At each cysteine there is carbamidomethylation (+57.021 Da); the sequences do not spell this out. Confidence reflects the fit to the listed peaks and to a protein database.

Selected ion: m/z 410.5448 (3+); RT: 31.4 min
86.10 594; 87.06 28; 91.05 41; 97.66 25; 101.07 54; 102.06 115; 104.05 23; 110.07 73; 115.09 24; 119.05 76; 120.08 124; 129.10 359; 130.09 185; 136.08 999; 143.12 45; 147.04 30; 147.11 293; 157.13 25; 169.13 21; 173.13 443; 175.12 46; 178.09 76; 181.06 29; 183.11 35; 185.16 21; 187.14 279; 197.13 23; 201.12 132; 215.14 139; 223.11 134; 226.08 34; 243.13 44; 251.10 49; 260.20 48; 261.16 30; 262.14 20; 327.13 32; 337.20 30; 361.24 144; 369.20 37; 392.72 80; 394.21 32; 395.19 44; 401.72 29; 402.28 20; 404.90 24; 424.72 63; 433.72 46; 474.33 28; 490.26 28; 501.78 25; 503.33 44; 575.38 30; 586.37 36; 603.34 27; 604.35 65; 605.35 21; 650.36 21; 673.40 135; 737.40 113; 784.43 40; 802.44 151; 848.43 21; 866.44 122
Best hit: YSIESM[Oxidation]TRVK
ID confidence: 0.99
Chemical formula: C52H88N14O18S; Bond coverage: 7 of 9; Observed mass: 1228.613 Da
Peak annotations:
* 147.11 = y1 +K
* 402.28 = y3 +RV
* 503.33 = y4 +T
* 650.36 = y5 +M[Oxidation]
* 737.40 = y6 +S
* 369.20 = y6++
* 866.44 = y7 +E
* 433.72 = y7++
* 490.26 = y8++ +I
* 251.10 = b2 +YS
* 129.10 = y1-H2O
* 130.09 = y1-NH3
* 586.37 = y5-CH4SO
* 673.40 = y6-CH4SO
* 337.20 = y6-CH4SO++
* 802.44 = y7-CH4SO
* 848.43 = y7-H2O
* 401.72 = y7-CH4SO++
* 424.72 = y7-H2O++
* 223.11 = a2
* 173.13 = internal SI-CO
* 183.11 = internal SI-H2O
* 201.12 = internal SI
* 215.14 = internal IE-CO
* 243.13 = internal IE
* 86.10 = L/I immonium
* 102.06 = E immonium
* 104.05 = M immonium
* 136.08 = Y immonium

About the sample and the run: Digestion enzyme: trypsin. Run on Q Exactive Plus, fragmented with HCD.